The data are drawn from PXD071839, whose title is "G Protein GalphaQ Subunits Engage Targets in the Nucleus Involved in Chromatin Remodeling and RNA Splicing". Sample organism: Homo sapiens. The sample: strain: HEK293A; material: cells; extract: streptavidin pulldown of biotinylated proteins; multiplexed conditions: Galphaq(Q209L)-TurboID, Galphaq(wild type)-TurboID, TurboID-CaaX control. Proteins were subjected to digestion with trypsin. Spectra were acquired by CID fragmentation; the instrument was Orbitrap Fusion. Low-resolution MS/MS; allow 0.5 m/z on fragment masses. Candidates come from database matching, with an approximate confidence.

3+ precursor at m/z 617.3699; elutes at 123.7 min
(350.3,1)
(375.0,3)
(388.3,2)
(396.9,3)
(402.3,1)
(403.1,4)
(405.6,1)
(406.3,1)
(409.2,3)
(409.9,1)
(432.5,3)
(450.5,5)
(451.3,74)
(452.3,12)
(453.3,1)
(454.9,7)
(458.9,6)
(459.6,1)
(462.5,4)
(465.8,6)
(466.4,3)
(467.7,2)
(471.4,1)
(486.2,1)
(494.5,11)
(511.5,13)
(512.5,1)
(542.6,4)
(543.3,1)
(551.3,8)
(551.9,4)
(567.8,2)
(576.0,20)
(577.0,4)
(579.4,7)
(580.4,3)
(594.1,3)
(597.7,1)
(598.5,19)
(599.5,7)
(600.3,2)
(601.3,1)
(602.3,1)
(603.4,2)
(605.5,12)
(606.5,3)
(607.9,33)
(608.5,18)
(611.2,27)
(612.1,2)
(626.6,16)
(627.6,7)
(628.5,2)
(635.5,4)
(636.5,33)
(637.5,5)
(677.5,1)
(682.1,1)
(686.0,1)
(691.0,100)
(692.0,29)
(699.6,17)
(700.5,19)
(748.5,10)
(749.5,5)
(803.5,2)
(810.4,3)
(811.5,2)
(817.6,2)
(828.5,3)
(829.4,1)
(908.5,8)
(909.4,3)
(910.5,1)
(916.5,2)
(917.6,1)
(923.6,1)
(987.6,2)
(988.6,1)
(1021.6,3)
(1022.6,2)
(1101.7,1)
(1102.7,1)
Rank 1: [+304.2071]-LQQELANIGQK[+304.2071], probability 99%
Error: -2.1 ppm
Share of listed intensity explained: 33%
Cleavages seen: 5 of 10
Source protein: A-kinase anchor protein 9 (AKAP9, Q99996)
Residues: 2359-2369
Organism: Homo sapiens
Observed mass: 1849.088 Da
Order not shown by the fragments: L1-A6
Assignments:
- y5++, 432.5
- y1, 451.3
- y1 M+1, 452.3
- b6++, 494.5
- b7++, 551.3
- y2, 579.4
- y2 M+1, 580.4
- b8++, 607.9
- y3, 636.5
- y3 M+1, 637.5
- b10++, 700.5
- b6, 987.6
- b6 M+1, 988.6